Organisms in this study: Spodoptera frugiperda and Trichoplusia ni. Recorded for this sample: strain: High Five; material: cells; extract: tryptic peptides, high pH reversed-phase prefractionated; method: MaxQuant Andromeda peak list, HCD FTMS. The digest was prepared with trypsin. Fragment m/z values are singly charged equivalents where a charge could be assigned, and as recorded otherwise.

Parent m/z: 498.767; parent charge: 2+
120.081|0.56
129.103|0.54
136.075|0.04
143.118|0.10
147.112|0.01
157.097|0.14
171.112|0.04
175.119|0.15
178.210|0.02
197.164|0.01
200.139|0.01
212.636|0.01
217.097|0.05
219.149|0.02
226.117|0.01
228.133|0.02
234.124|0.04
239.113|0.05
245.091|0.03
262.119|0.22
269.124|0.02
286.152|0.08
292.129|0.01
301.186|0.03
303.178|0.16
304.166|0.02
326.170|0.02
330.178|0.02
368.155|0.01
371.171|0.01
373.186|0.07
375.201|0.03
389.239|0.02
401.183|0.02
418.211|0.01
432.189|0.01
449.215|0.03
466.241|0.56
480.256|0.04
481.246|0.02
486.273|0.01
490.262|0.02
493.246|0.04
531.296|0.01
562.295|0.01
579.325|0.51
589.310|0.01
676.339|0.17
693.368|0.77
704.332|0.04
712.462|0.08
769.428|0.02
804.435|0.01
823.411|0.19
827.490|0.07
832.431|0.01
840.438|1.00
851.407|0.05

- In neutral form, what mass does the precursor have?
  Computed: 995.519 Da. Method: (m/z − 1.00728) × 2.

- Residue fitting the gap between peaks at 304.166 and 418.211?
  Difference 114.045, in line with asparagine (N) (residue mass 114.043).

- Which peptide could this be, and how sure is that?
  {"GVFNLYQR": "firm"}

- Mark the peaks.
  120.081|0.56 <imm F>
129.103|0.54 <a2>
136.075|0.04 <imm Y>
143.118|0.10 <unknown>
147.112|0.01 <unknown>
157.097|0.14 <b2>
171.112|0.04 <unknown>
175.119|0.15 <y1>
178.210|0.02 <unknown>
197.164|0.01 <unknown>
200.139|0.01 <internal NL-CO>
212.636|0.01 <unknown>
217.097|0.05 <unknown>
219.149|0.02 <unknown>
226.117|0.01 <unknown>
228.133|0.02 <internal NL>
234.124|0.04 <internal FN-CO>
239.113|0.05 <unknown>
245.091|0.03 <unknown>
262.119|0.22 <internal FN>
269.124|0.02 <unknown>
286.152|0.08 <b3-H2O>
292.129|0.01 <internal YQ>
301.186|0.03 <unknown>
303.178|0.16 <y2>
304.166|0.02 <b3>
326.170|0.02 <unknown>
330.178|0.02 <unknown>
368.155|0.01 <unknown>
371.171|0.01 <unknown>
373.186|0.07 <unknown>
375.201|0.03 <internal FNL>
389.239|0.02 <unknown>
401.183|0.02 <b4-NH3>
418.211|0.01 <b4>
432.189|0.01 <unknown>
449.215|0.03 <y3-NH3>
466.241|0.56 <y3>
480.256|0.04 <unknown>
481.246|0.02 <unknown>
486.273|0.01 <unknown>
490.262|0.02 <unknown>
493.246|0.04 <unknown>
531.296|0.01 <b5>
562.295|0.01 <y4-NH3>
579.325|0.51 <y4>
589.310|0.01 <unknown>
676.339|0.17 <b6-H2O>
693.368|0.77 <y5>
704.332|0.04 <unknown>
712.462|0.08 <unknown>
769.428|0.02 <unknown>
804.435|0.01 <unknown>
823.411|0.19 <y6-NH3>
827.490|0.07 <unknown>
832.431|0.01 <unknown>
840.438|1.00 <y6>
851.407|0.05 <unknown>

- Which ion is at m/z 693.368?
  m/z 693.368 = y5; the last 5 residues (NLYQR), charge 1+.

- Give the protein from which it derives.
  AMP deaminase (LOC113504794, A0A7E5WQX0, Trichoplusia ni), residues 230 to 237 (other genes whose proteins hold it: 1).